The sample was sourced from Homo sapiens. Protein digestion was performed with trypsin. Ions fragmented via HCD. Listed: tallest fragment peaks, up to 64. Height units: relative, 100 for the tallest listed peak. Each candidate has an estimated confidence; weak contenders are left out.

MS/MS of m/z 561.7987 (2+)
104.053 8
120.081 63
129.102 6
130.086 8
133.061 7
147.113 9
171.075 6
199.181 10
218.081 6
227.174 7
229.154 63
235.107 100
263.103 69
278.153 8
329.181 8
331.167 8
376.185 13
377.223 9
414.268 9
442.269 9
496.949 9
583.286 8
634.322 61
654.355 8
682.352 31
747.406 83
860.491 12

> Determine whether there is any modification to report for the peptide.
The answer is yes: deamidation on N1.

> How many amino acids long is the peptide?
A total of 10 residues.

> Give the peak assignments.
M immonium	104.053
F immonium	120.081
y1-H2O	129.102
y1-NH3	130.086
y1	147.113
int IL-CO	199.181
int IL	227.174
a2	235.107
b2	263.103
y2	278.153
b3	376.185
y3	377.223
y6	634.322
y7	747.406
y8	860.491

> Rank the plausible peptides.
N(+0.98)FILAADVMK
Confidence: 99%
Other contenders: n/a

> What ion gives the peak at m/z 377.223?
The ion at m/z 377.223 is y3, corresponding to the last 3 residues (VMK), charge 1+.

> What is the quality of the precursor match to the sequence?
Referenced to the computed m/z of 561.7968, the error is +3.4 ppm.

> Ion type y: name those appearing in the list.
y1, y2, y3, y6, y7 and y8.

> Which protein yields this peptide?
Cleavage and polyadenylation specificity factor subunit 1 (CPSF1, Q10570), residues 1220 to 1229.